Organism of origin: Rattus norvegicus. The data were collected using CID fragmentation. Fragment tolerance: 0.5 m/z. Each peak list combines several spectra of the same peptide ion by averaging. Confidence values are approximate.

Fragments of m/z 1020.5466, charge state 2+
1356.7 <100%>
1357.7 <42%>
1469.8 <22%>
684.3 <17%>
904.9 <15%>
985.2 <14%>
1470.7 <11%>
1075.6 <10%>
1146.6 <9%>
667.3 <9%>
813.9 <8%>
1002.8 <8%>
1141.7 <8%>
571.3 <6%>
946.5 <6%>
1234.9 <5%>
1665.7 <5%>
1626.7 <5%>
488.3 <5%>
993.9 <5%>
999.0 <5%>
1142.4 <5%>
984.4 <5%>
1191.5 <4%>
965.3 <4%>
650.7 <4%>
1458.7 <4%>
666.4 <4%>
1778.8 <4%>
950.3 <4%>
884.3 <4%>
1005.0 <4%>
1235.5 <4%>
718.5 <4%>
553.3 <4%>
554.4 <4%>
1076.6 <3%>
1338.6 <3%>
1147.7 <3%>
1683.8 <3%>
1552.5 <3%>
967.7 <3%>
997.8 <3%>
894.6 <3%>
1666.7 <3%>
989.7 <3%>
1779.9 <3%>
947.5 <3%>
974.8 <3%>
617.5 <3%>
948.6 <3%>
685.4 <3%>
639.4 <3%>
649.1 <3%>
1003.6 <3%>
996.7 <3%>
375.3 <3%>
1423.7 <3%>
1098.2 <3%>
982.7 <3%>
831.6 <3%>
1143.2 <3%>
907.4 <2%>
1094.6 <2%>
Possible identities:
1. NLEDVLPLAEDLTEILSR [99%]
Mods: none
Theoretical neutral mass: 2039.0787 Da
Protein: Vitamin D-binding protein (Gc, P04276)
Location: 247-264
Protein's organism: Rattus norvegicus
Residues the ladder does not order: N1-E3, D4-V5, P7-L8, S17-R18
Fragment assignments:
y3: 375.3
y4: 488.3
b5-H2O: 553.3
b5: 571.3
b6-H2O: 666.4
b6-NH3: 667.3
b6: 684.3
b6 isotope: 685.4
y6: 718.5
y7: 831.6
b8: 894.6
y8: 946.5
y9: 1075.6
b10: 1094.6
y10: 1146.6
y10 isotope: 1147.7
b11-H2O: 1191.5
y12: 1356.7
y12 isotope: 1357.7
b13: 1423.7
y13: 1469.8
y13 isotope: 1470.7
y15: 1683.8
b16: 1778.8
b16 isotope: 1779.9